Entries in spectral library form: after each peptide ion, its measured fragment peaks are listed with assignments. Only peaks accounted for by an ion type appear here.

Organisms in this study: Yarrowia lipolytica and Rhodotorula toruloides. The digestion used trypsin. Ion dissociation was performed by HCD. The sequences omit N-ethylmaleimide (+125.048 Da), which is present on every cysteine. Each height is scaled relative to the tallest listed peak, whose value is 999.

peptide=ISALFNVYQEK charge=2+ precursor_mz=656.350
120.080 91 Imm-F
173.128 153 a2
183.112 196 b2-H2O
201.122 211 b2
254.149 451 b3-H2O
272.159 238 b3
567.276 330 y4
666.344 133 y5
780.387 474 y6
927.454 999 y7
1040.536 395 y8
1111.574 494 y9
1198.605 473 y10
Confidence in the match: 99%

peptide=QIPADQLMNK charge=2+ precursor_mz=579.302
129.101 999 y1-H2O
147.112 33 y1
214.154 368 a2
224.139 51 b2-H2O
242.149 79 b2
261.155 80 y2
284.124 36 internal-PAD
392.200 27 y3
412.182 57 internal-PADQ
458.733 286 y8^2
525.270 35 b5
570.298 51 prec-H2O^2
633.338 30 y5
748.371 42 y6
819.411 44 y7
916.466 657 y8
Confidence in the match: 99%

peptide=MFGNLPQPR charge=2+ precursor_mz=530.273
120.080 121 Imm-F
175.118 68 y1
251.120 616 a2
272.170 127 y2
279.115 192 b2
319.139 86 internal-FGN
336.136 52 b3
450.179 83 b4
497.282 960 y4
535.267 49 a5
546.234 59 b5-NH3
563.263 62 b5
610.365 162 y5
724.410 108 y6
764.401 59 y7-NH3
781.429 999 y7
928.497 330 y8
Confidence in the match: 99%

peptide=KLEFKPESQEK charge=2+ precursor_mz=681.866
129.101 583 y1-H2O
258.143 101 y2-H2O
371.225 121 b3
561.279 133 y9^2
617.819 441 y10^2
646.392 472 b5
672.865 213 prec-H2O^2
673.350 150 prec-NH3^2
717.340 999 y6
845.438 326 y7
992.505 326 y8
1121.541 555 y9
1234.643 239 y10
Confidence in the match: 99%